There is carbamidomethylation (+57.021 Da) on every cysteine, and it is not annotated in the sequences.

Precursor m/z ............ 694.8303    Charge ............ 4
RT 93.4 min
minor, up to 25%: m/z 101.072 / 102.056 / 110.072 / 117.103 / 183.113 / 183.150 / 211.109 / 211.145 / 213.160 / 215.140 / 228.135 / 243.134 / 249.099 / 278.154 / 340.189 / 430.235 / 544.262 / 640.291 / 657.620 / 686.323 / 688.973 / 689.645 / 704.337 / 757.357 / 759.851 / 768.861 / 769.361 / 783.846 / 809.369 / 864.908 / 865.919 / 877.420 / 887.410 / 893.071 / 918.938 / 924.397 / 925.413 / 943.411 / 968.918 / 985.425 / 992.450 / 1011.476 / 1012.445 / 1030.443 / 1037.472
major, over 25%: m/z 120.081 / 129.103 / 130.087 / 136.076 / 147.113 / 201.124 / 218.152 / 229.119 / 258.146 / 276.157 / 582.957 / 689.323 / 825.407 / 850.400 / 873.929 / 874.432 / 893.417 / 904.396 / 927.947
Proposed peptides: {"VQEREN[+0.9840]GESPLELEQLDQHHEMK": "95%"}
Modified residues: deamidation on N6; Precursor mass error: +5.4 ppm; Intensity explained: 42%; Cleavages seen: 14 of 22; From protein: FYVE, RhoGEF and PH domain-containing protein 4 (FGD4, Q96M96); Protein positions: 178-200; Species: Homo sapiens; Stretches of unproven order: E3-N6, G7-E8, L13-Q15, Q18-H19, H20-E21
Assigned peaks: 101.072 [immonium Q], 102.056 [immonium E], 110.072 [immonium H], 129.103 [y1-H2O], 130.087 [y1-NH3], 147.113 [y1], 211.109 [b2-NH3], 228.135 [b2], 278.154 [y2], 340.189 [internal PLE], 544.262 [y4], 582.957 [y14^3+], 704.337 [y11^2+], 757.357 [b6], 759.851 [y12-H2O^2+], 768.861 [y12^2+], 769.361 [y12^2+ iso1], 809.369 [y6], 825.407 [y13^2+], 850.400 [y21^3+], 864.908 [y14-H2O^2+], 873.929 [y14^2+], 874.432 [y14^2+ iso1], 893.071 [y22^3+], 924.397 [y7], 925.413 [b8-H2O], 943.411 [b8], 1012.445 [b9-H2O], 1030.443 [b9], 1037.472 [y8]

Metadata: This one is from Homo sapiens. The sample: method: Q Exactive, LC-MS/MS. The digesting enzyme was trypsin. Method used for fragmentation: HCD.